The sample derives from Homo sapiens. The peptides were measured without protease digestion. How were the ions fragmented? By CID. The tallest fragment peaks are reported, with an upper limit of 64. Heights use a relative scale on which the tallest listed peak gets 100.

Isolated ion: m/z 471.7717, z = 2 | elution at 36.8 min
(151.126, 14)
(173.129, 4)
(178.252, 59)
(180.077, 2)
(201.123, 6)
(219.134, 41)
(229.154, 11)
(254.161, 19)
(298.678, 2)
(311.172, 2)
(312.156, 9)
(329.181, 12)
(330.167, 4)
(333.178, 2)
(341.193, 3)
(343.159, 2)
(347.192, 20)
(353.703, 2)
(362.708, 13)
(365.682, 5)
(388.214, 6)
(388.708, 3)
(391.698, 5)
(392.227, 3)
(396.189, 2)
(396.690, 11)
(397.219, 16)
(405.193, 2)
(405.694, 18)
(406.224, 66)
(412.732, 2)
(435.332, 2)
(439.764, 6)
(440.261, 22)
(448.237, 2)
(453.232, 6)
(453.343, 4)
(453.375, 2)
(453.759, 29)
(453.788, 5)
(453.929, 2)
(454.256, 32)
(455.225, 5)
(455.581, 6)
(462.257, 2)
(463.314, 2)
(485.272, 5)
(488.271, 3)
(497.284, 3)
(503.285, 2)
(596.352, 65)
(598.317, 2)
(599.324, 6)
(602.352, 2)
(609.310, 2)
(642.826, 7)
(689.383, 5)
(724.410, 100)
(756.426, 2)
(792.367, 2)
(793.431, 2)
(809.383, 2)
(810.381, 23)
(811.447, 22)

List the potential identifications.
1. RPSVGVQSL - 99%

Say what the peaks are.
724.410: b7, 406.224: b8++, 596.352: b6, 219.134: y2, 811.447: b8, 440.261: b4, 347.192: y3, 254.161: b2, 397.219: b8-H2O++, 362.708: b7++, 329.181: y3-H2O, 201.123: y2-H2O, 485.272: y5-H2O, 689.383: y7, 330.167: y3-NH3, 341.193: b3, 497.284: b5, 793.431: b8-H2O, 503.285: y5, 602.352: y6, 353.703: b7-H2O++, 298.678: b6++